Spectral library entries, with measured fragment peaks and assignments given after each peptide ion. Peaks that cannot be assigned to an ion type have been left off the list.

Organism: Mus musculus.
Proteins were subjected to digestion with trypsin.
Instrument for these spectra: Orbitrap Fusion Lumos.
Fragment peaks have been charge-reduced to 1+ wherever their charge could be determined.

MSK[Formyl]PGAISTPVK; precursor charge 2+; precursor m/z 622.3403
129.102 / 5 [y1-H2O+];
147.113 / 3 [y1+];
185.128 / 4 [internal AI];
191.085 / 2 [a2+];
219.079 / 2 [b2+];
226.119 / 2 [internal PGA];
242.150 / 3 [internal GAI];
244.127 / 2 [internal SK[Formyl]];
339.202 / 2 [internal PGAI];
343.234 / 4 [y3+];
357.159 / 32 [b3-H2O+];
375.169 / 5 [b3+];
444.281 / 2 [y4+];
531.313 / 6 [y5+];
644.392 / 2 [y6+];
772.456 / 8 [y8+];
869.508 / 100 [y9+];
1025.598 / 16 [y10+];
1112.620 / 3 [y11+];
1243.677 / 19 [precursor+]
How sure: good

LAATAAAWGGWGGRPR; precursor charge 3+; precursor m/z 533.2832
157.134 / 12 [a2+];
173.093 / 3 [internal AT];
175.119 / 7 [y1+];
185.128 / 19 [b2+];
421.722 / 4 [y8++];
514.763 / 6 [y9++];
698.351 / 4 [y14-H2O++];
733.873 / 5 [y15-H2O++];
1099.559 / 19 [y10+];
1170.596 / 33 [y11+];
1241.631 / 36 [y12+];
1342.681 / 32 [y13+];
1413.716 / 100 [y14+];
1484.755 / 45 [y15+]
How sure: firm